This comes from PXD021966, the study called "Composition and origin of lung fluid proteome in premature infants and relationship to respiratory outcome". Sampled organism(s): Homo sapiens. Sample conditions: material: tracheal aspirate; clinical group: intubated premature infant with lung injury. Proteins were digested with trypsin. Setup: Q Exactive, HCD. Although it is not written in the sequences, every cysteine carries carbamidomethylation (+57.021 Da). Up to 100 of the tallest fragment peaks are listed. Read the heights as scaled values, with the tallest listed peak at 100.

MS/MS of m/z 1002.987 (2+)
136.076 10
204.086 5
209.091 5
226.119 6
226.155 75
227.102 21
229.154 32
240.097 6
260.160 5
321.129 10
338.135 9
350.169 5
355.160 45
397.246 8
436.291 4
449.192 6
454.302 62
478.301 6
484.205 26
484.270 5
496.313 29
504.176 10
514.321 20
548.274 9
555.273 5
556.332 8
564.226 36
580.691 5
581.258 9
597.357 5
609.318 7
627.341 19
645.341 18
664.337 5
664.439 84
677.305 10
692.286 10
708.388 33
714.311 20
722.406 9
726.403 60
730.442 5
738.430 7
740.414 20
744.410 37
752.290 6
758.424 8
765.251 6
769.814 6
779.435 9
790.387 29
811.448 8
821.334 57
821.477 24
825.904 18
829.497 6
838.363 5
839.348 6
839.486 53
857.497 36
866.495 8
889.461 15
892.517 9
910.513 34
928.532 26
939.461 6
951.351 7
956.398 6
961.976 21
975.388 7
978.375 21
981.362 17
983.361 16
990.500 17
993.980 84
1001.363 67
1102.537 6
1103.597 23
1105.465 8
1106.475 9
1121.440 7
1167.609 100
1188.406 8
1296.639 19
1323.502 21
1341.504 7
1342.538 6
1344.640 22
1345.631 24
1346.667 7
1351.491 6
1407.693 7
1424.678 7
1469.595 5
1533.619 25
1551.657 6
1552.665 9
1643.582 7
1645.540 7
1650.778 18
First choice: QPEPEQEPGM[Oxidation]SDPLPKPL (prob. 0.75) or QPEPEQEP[Oxidation]GMSDPLPKPL (prob. 0.25)
Protein match: Pulmonary surfactant-associated protein B (SFTPB, P07988)
Location: 147-164
Protein's organism: Homo sapiens
Precursor neutral mass: 2003.959 Da
Fragment annotation under the best match: 229.154 y2, 454.302 y4, 664.439 y6, 866.495 y8, 1167.609 y11, 1296.639 y12, 1650.778 y15, 825.904 y15^2+, 226.119 b2, 355.160 b3, 581.258 b5, 838.363 b7, 1341.504 b12, 1551.657 b14, 436.291 y4-H2O, 1407.693 y13-NH3, 209.091 b2-NH3, 338.135 b3-NH3, 564.226 b5-NH3, 692.286 b6-NH3, 821.334 b7-NH3, 975.388 b9-NH3, 1121.440 b10-H2O, 1323.502 b12-H2O, 993.980 parent-H2O^2+, 484.205 EPEQ internal, 504.176 PGM[Oxidation]SD internal, 1552.665 b14 13C